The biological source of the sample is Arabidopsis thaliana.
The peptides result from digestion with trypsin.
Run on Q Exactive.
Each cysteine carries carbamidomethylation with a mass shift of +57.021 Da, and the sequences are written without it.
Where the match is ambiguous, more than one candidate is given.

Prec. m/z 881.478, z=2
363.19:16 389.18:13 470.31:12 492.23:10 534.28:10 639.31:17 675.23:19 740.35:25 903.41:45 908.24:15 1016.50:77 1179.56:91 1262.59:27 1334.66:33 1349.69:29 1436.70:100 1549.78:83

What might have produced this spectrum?
LVLSGLYLYTFESEK
Probability correct: 0.90

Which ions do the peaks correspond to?
ion	m/z
y3	363.19
y4	492.23
y5	639.31
y6	740.35
y7	903.41
y8	1016.50
y9	1179.56
y11	1349.69
y12	1436.70
y13	1549.78

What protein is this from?
Calcium-dependent lipid-binding family protein (At1g48090, A0A1P8AMQ1), residues 899 to 913; number of other genes with the same peptide: 6.

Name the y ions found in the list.
y3, y4, y5, y6, y7, y8, y9, y11, y12 and y13.

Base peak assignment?
The peak at m/z 1436.70 is y12: the last 12 residues (SGLYLYTFESEK), charge 1+.